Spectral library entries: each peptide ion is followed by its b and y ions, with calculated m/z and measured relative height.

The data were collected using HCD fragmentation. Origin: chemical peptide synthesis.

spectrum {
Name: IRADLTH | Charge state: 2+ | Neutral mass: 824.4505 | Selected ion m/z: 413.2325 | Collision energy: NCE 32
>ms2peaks
156.077 100.0 y1
228.632 1.0 b4++
257.124 8.0 y2
270.192 4.0 b2
341.230 1.0 b3
356.690 1.0 y6++
370.208 2.0 y3
456.257 63.0 b4
556.273 3.0 y5
569.341 25.0 b5
670.388 24.0 b6
}

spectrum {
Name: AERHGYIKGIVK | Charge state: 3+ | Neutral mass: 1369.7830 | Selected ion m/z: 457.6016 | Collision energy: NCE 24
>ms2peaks
147.113 38.1 y1
246.181 9.5 y2
247.627 9.5 b4++
276.138 7.1 b5++
357.670 26.2 b6++
410.768 7.1 y7++
414.212 16.7 b7++
416.287 19.0 y4
439.279 19.0 y8++
478.259 11.9 b8++
494.247 11.9 b4
506.770 19.0 b9++
544.382 23.8 y5
551.268 9.5 b5
563.312 40.5 b10++
612.846 100.0 b11++
650.380 4.8 y11++
657.466 16.7 y6
714.332 21.4 b6
820.529 7.1 y7
827.416 19.0 b7
}

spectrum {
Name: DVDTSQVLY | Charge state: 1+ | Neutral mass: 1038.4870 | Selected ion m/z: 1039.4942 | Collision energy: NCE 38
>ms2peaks
182.081 5.0 y1
215.103 100.0 b2
295.165 5.0 y2
330.130 74.0 b3
431.177 57.0 b4
518.209 8.0 b5
646.268 9.0 b6
745.336 3.0 b7
}

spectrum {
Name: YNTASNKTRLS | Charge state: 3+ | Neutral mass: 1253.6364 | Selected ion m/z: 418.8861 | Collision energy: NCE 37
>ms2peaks
106.050 9.0 y1
219.134 6.0 y2
278.114 12.0 b2
302.692 5.0 y5++
359.714 11.0 y6++
375.235 21.0 y3
379.161 3.0 b3
403.230 28.0 y7++
438.749 22.0 y8++
476.283 85.0 y4
489.272 15.0 y9++
546.294 4.0 y10++
604.378 43.0 y5
718.421 43.0 y6
805.453 100.0 y7
876.490 49.0 y8
}

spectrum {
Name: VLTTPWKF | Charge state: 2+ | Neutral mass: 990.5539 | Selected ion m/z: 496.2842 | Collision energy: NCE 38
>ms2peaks
166.086 9.0 y1
213.160 47.0 b2
289.160 7.0 y4++
294.181 100.0 y2
314.207 6.0 b3
480.261 21.0 y3
577.313 81.0 y4
678.361 13.0 y5
779.409 13.0 y6
892.493 6.0 y7
}

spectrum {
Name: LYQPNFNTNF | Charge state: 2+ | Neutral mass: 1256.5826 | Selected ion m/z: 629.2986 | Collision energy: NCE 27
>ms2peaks
166.086 100.0 y1
277.155 78.0 b2
280.129 44.0 y2
381.177 12.0 y3
405.213 93.0 b3
495.220 16.0 y4
616.309 10.0 b5
642.288 11.0 y5
763.377 39.0 b6
853.384 78.0 y7
877.420 19.0 b7
978.468 14.0 b8
981.442 6.0 y8
1092.511 15.0 b9
}

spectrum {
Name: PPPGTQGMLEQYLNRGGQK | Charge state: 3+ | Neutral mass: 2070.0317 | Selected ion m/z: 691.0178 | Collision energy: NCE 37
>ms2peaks
147.113 27.0 y1
195.113 18.0 b2
273.161 6.0 y5++
330.183 6.0 y6++
332.193 6.0 y3
349.187 7.0 b4
386.725 5.0 y7++
389.214 17.0 y4
450.235 9.0 b5
468.257 13.0 y8++
532.286 6.0 y9++
545.315 15.0 y5
578.293 8.0 b6
596.807 5.0 y10++
635.315 32.0 b7
659.358 66.0 y6
718.869 4.0 y12++
747.380 14.0 y13++
766.355 52.0 b8
772.442 78.0 y7
811.409 9.0 y14++
841.920 3.0 b15++
861.933 6.0 y15++
879.439 23.0 b9
890.444 18.0 y16++
935.506 100.0 y8
938.970 39.0 y17++
987.497 23.0 y18++
1008.482 11.0 b10
1063.564 63.0 y9
1136.541 6.0 b11
1192.607 42.0 y10
1305.691 28.0 y11
1436.731 6.0 y12
1493.753 18.0 y13
}

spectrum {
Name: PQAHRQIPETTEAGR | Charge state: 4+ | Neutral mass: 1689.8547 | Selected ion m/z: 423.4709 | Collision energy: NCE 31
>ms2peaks
152.092 3.0 y3++
175.119 20.0 y1
226.119 20.0 b2
232.140 33.0 y2
267.138 4.0 y5++
277.824 8.0 b7+++
295.662 2.0 b5++
297.156 7.0 b3
303.178 100.0 y3
310.175 2.0 b8+++
353.189 10.0 b9+++
359.691 39.0 b6++
386.872 1.0 b10+++
416.233 99.0 b7++
432.220 96.0 y4
434.215 6.0 b4
464.759 14.0 b8++
506.255 2.0 b14+++
529.281 48.0 b9++
533.268 42.0 y5
579.804 10.0 b10++
590.316 5.0 b5
630.328 2.0 b11++
634.315 11.0 y6
694.849 1.0 b12++
718.374 9.0 b6
763.358 1.0 y7
831.458 32.0 b7
}

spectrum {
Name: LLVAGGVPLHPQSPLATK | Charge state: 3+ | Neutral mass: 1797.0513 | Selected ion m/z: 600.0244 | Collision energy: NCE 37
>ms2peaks
147.113 15.0 y1
227.175 100.0 b2
248.160 24.0 y2
319.198 14.0 y3
326.244 12.0 b3
397.281 2.0 b4
421.243 4.0 y8++
432.282 1.0 y4
489.772 16.0 y9++
511.324 3.0 b6
529.334 21.0 y5
594.840 41.0 y11++
616.366 13.0 y6
644.375 2.0 y12++
672.885 2.0 y13++
701.396 17.0 y14++
736.915 14.0 y15++
744.425 4.0 y7
786.449 4.0 y16++
841.478 77.0 y8
978.537 9.0 y9
1091.621 2.0 y10
1188.674 25.0 y11
}

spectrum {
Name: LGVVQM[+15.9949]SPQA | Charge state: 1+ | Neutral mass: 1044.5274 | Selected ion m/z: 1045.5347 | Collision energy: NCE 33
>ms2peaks
171.113 3.0 b2
218.114 7.0 y2
270.181 29.0 b3
315.166 100.0 y3
369.250 13.0 b4
402.198 28.0 y4
497.308 12.0 b5
549.234 10.0 y5
644.344 10.0 b6
677.292 8.0 y6
731.376 18.0 b7
776.361 3.0 y7
956.487 3.0 b9
}

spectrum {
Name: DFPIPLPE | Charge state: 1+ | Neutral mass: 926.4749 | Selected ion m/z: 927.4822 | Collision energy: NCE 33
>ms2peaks
245.113 100.0 y2
263.103 9.0 b2
358.197 3.0 y3
360.155 24.0 b3
455.250 18.0 y4
473.239 5.0 b4
570.292 4.0 b5
665.387 2.0 y6
683.376 2.0 b6
}

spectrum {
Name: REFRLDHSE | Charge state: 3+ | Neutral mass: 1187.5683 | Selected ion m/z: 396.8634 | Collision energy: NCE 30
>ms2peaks
148.060 12.0 y1
235.092 13.0 y2
286.151 7.0 b2
295.164 3.0 b4++
409.219 100.0 b6++
433.219 1.0 b3
452.220 2.0 y7++
477.749 29.0 b7++
521.265 4.0 b8++
}